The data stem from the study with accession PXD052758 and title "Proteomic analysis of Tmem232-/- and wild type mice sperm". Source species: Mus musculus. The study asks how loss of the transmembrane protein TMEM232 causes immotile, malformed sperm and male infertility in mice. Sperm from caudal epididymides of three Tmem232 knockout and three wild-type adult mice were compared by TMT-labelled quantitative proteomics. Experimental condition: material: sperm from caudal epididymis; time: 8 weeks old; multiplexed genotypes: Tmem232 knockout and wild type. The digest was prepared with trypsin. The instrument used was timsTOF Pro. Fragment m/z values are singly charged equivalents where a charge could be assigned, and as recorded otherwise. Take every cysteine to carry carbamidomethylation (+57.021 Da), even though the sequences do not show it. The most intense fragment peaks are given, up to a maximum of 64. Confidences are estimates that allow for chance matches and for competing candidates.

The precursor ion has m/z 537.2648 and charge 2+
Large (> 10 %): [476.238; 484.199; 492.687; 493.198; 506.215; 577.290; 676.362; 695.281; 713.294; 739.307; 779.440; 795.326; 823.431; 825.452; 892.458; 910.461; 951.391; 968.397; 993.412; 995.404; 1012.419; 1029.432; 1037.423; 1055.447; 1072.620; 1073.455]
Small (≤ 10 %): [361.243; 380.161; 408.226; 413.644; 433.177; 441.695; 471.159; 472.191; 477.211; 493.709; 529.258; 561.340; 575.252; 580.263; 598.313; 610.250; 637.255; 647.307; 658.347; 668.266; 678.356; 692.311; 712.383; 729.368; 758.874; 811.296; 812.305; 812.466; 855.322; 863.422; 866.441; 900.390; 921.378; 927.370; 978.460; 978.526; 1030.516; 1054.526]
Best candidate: YSFVTTAER
Match confidence: 0.99
Other possibilities: nothing close
PTMs: none; Chemical formula: C48H72N12O16; Mass error: -3.6 ppm; Intensity explained: 28%; Bonds covered: 4 of 8; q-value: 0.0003
Annotated peaks: 380.161 is b3-H2O+, 577.290 is y5+, 658.347 is y6-H2O+, 676.362 is y6+, 823.431 is y7+, 892.458 is y8-H2O+, 910.461 is y8+